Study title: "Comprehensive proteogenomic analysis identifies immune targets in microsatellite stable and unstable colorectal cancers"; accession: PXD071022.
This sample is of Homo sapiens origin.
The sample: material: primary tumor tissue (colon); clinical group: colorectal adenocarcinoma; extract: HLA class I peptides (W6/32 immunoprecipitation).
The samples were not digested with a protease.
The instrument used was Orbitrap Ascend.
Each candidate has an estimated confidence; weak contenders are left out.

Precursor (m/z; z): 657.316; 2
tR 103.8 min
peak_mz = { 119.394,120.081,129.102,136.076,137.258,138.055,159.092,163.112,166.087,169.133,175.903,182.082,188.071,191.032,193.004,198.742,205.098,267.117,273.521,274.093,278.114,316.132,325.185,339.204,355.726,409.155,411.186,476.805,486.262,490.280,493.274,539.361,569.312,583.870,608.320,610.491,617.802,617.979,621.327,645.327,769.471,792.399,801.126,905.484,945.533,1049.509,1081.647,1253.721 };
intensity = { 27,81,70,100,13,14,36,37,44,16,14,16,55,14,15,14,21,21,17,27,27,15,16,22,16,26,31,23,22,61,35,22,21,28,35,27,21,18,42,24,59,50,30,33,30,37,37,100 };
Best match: MYNLFWRHF
Assignment confidence: high, 95%
Other possibilities: none close
Elemental formula: C65H84N16O12S
Explained intensity: 27%
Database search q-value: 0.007
Protein: Sestrin-2 (SESN2, P58004)
Protein positions: 439-447
Taxon: Homo sapiens
Stretches of unproven order: M1-N3, W6-H8
Fragment ions: 120.081 (Imm-F) | 136.076 (Imm-Y) | 159.092 (Imm-W) | 166.087 (y1) | 267.117 (a2) | 409.155 (b3) | 645.327 (y4) | 792.399 (y5) | 905.484 (y6)